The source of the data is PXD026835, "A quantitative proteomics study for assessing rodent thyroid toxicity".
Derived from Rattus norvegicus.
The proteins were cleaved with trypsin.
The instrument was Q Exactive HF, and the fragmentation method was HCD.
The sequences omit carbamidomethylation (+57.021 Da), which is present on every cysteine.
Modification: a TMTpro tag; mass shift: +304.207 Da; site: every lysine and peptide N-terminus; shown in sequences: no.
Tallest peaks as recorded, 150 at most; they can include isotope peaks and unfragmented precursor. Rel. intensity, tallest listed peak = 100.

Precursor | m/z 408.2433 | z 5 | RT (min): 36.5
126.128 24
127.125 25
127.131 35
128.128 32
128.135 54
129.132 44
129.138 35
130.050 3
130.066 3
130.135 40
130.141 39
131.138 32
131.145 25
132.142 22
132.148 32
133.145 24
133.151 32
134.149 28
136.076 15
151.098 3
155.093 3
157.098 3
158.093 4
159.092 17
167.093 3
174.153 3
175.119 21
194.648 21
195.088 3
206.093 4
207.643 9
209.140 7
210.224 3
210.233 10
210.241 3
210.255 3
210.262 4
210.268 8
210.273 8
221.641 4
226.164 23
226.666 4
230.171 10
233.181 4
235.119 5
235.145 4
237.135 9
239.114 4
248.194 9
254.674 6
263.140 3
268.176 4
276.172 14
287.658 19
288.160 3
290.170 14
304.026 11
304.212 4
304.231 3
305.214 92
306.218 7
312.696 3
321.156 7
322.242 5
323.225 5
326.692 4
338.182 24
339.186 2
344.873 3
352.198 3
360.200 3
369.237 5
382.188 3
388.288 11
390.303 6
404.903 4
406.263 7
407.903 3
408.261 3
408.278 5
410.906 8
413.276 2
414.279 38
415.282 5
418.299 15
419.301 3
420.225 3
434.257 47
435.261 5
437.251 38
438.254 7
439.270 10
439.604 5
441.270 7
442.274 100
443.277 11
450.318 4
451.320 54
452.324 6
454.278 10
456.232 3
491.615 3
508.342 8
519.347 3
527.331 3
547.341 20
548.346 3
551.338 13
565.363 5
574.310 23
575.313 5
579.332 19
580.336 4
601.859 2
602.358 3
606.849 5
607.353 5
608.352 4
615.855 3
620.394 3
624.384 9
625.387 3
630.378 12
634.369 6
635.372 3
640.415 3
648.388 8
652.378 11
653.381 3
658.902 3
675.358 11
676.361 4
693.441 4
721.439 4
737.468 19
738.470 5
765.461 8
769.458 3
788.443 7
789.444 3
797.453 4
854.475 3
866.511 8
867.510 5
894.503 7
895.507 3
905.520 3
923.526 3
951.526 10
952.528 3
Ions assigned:
| m/z | ion |
|---|---|
| 451.320 | y1 +K |
| 226.164 | y1++ |
| 508.342 | y2 +G |
| 254.674 | y2++ |
| 565.363 | y3 +G |
| 442.274 | b1 +H |
| 221.641 | b1++ |
| 579.332 | b2 +H |
| 290.170 | b2++ |
| 344.873 | b6+++ |
| 615.855 | b8++ +PT |
| 410.906 | b8+++ |
| 491.615 | b10+++ +LE |
| 606.849 | b8-H2O++ |
| 414.279 | a1 |
| 551.338 | a2 |
| 648.388 | a3 |
| 454.278 | int. PSIR |
| 652.378 | int. PSIRPT |
| 305.214 | intact tag |
| 126.128 | reporter |
| 127.125 | reporter |
| 127.131 | reporter |
| 128.128 | reporter |
| 128.135 | reporter |
| 129.132 | reporter |
| 129.138 | reporter |
| 130.135 | reporter |
| 130.141 | reporter |
| 131.138 | reporter |
| 131.145 | reporter |
| 132.142 | reporter |
| 132.148 | reporter |
| 133.145 | reporter |
| 133.151 | reporter |
| 134.149 | reporter |
| 226.666 | y1++ iso1 |
| 306.218 | intact tag iso1 |
| 415.282 | a1 iso1 |
| 443.277 | b1 iso1 |
| 452.324 | y1 iso1 |
| 580.336 | b2 iso1 |
| 607.353 | b8-H2O++ iso1 |
| 653.381 | int. PSIRPT iso1 |
Candidate: HHPSIRPTLEGGK
Probability: 0.95
Modified residues: only the fixed ones; Calculated mass: 2036.1776 Da; Matched intensity: 57%; Bonds covered: 7 of 12; Source protein: Electron transfer flavoprotein-ubiquinone oxidoreductase, mitochondrial (Etfdh, Q6UPE1); Position in protein: 344-356; Species: Rattus norvegicus; Measured neutral mass: 2036.180 Da; Residues the ladder does not order: P3-R6, P7-T8, L9-E10